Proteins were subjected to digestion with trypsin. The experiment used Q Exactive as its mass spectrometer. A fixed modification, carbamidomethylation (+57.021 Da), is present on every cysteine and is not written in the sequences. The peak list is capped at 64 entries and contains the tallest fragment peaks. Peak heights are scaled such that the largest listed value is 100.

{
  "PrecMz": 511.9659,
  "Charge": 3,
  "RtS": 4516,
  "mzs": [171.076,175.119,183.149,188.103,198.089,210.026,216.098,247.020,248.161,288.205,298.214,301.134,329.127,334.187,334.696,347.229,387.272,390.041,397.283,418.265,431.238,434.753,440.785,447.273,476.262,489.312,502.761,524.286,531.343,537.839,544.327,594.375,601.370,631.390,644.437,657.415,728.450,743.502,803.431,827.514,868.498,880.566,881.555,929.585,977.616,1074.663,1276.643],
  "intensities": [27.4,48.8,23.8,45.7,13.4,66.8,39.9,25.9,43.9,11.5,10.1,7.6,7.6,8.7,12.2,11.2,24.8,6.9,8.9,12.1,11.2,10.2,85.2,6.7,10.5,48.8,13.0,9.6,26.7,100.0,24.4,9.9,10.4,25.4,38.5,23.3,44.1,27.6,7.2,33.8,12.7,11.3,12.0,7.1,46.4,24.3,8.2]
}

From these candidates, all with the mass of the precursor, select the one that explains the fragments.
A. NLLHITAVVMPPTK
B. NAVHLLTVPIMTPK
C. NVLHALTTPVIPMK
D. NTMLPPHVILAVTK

NTMLPPHVILAVTK, listed as D. b and y ions matched: 1 for A, 1 for B, 1 for C and 14 for D.

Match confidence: 99%
Peak labels:
248.16 → y(2)
347.23 → y(3)
418.27 → y(4)
531.34 → y(5)
644.44 → y(6)
743.50 → y(7)
880.57 → y(8)
440.79 → y(8)^2
977.62 → y(9)
489.31 → y(9)^2
1074.66 → y(10)
537.84 → y(10)^2
594.38 → y(11)^2
216.10 → b(2)
198.09 → b(2)-18
329.13 → b(3)-18
188.10 → a(2)
298.21 → int ILA
334.19 → int PHV
397.28 → int VILA
431.24 → int PPHV
447.27 → int PHVI
544.33 → int PPHVI
631.39 → int PHVILA